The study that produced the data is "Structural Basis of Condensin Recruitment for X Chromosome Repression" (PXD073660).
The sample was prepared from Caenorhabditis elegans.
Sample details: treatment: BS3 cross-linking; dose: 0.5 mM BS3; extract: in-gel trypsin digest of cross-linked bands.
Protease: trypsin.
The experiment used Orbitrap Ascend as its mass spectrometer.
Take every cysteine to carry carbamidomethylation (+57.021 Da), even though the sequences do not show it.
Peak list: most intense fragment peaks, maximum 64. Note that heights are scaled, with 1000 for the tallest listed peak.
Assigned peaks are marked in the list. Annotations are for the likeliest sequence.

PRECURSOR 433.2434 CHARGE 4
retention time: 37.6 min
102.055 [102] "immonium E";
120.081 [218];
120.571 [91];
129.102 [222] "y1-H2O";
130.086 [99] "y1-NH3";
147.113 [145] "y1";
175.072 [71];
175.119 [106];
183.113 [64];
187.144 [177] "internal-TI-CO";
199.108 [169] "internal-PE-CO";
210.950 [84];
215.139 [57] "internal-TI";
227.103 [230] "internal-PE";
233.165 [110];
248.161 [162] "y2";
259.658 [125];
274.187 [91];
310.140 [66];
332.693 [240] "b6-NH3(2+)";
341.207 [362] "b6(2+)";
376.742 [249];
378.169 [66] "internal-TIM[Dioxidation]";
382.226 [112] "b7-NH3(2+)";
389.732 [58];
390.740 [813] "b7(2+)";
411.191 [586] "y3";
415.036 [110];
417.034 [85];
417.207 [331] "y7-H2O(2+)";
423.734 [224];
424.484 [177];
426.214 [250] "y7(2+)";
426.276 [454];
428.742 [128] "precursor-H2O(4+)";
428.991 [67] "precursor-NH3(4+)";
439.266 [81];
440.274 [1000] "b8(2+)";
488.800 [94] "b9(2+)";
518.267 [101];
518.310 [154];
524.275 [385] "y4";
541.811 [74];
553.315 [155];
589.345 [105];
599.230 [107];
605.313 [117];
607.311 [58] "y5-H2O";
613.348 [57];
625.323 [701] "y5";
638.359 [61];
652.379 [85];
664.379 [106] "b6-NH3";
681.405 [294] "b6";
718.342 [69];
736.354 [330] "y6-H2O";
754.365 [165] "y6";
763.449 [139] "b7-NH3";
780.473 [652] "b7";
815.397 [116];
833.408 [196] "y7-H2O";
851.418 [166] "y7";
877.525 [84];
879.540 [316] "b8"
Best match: KIRPADVVPETIM[Dioxidation]TK (confidence 90%)
Calculated mass: 1728.9444 Da | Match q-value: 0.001 | Protein match: Condensin complex subunit dpy-26 (dpy-26, G5EGE9) | Position in protein: 39-53